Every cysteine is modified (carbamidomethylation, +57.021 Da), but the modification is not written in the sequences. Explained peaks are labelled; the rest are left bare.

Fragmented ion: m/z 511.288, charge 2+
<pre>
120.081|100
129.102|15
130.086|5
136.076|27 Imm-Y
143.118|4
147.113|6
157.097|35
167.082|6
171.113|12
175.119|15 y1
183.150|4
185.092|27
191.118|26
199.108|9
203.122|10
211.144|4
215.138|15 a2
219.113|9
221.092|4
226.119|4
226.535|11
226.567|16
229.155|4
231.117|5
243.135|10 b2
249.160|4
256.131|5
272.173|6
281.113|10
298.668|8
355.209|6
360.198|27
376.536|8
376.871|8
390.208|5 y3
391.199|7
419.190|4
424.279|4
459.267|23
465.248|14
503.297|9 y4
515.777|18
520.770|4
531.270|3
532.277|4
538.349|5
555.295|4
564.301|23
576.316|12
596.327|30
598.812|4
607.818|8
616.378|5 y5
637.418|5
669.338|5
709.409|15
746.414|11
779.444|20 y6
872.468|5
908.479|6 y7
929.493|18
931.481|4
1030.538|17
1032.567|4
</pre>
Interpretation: IEYLLSQR
Match probability: 0.90
Modifications: none
Elemental formula: C46H76N12O14
Monoisotopic mass: 1020.5604 Da
Bond coverage: 6 of 7
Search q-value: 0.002
Protein match: Phospho-sugar mutase (CBS1_03985, A0ABX5QRM6)
Protein positions: 331-338
Precursor neutral mass: 1020.561 Da

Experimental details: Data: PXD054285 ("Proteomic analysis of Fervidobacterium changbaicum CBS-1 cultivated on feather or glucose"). The sample comes from Fervidobacterium changbaicum. Enzymatic digestion was performed using trypsin. Data were collected on Orbitrap Exploris 480.